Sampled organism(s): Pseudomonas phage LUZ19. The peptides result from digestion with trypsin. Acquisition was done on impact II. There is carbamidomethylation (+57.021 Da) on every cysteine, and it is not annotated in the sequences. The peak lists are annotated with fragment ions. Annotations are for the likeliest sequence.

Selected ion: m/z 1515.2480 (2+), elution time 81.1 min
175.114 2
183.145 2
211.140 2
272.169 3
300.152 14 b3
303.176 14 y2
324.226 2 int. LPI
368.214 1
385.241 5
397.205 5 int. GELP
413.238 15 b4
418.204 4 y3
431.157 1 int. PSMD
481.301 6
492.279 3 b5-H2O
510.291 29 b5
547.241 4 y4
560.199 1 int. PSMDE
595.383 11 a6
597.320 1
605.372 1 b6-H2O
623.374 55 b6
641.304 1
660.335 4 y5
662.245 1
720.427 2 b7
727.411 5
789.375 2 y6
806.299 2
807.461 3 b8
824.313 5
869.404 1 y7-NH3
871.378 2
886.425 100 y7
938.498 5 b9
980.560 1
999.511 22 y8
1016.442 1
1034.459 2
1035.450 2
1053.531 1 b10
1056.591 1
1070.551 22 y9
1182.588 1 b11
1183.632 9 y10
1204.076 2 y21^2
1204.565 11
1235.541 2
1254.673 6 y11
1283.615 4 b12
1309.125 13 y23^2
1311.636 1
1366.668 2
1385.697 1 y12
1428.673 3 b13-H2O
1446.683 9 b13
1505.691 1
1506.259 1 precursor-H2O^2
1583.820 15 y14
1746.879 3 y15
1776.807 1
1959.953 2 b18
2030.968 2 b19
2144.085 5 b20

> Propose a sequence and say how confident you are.
1) IGELPIPSMDETYPTMAIALPELEDQR, confident

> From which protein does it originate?
Tail tubular protein A (gp33, A9J7B9), residues 14 to 40.

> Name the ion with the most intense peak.
That's y7 at m/z 886.425, in other words the last 7 residues (PELEDQR), charge 1+.

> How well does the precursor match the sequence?
The mass error is +1.4 ppm, as the calculated m/z is 1515.2459.

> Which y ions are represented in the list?
y2, y3, y4, y5, y6, y7, y8, y9, y10, y11, y12, y14, y15, y21 and y23.